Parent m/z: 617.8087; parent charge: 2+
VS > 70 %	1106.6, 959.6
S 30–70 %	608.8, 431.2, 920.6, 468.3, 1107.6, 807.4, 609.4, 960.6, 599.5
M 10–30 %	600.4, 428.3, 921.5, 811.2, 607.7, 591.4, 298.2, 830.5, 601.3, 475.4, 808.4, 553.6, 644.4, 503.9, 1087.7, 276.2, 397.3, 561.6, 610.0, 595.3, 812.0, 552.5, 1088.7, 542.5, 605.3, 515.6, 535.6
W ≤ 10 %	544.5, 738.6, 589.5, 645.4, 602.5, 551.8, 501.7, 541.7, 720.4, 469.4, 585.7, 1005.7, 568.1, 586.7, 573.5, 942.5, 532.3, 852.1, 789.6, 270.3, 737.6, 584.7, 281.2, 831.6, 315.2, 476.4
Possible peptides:
1. KWISEWEKE (99%)
Mods: none | Monoisotopic mass: 1233.6030 Da | Precursor error: -0.1 ppm | Explained intensity: 52% | Bonds covered: 8 of 8 | Source protein: tRNA (guanine-N(1)-)-methyltransferase (trmD, O31741) | Residues: 235-243 | Precursor neutral mass: 1233.603 Da | Residues the ladder does not order: none
Fragment annotation: {"y2": 276.2, "b2-NH3": 298.2, "b2": 315.2, "b3": 428.3, "y4-H2O": 573.5, "y4": 591.4, "p-H2O²⁺": 608.8, "b5": 644.4, "y5": 720.4, "y6": 807.4, "y6 M+1": 808.4, "b6": 830.5, "b6 M+1": 831.6, "y7": 920.6, "y7 M+1": 921.5, "b7-NH3": 942.5, "b7": 959.6, "b7 M+1": 960.6, "b8": 1087.7, "b8 M+1": 1088.7, "y8": 1106.6, "y8 M+1": 1107.6}

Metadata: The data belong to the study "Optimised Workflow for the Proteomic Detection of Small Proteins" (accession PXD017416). Sample species: Bacillus subtilis subsp. subtilis str. 168. The digestion used trypsin. MS2 fragmentation method: CID. Fragment m/z values are accurate only to about 0.5.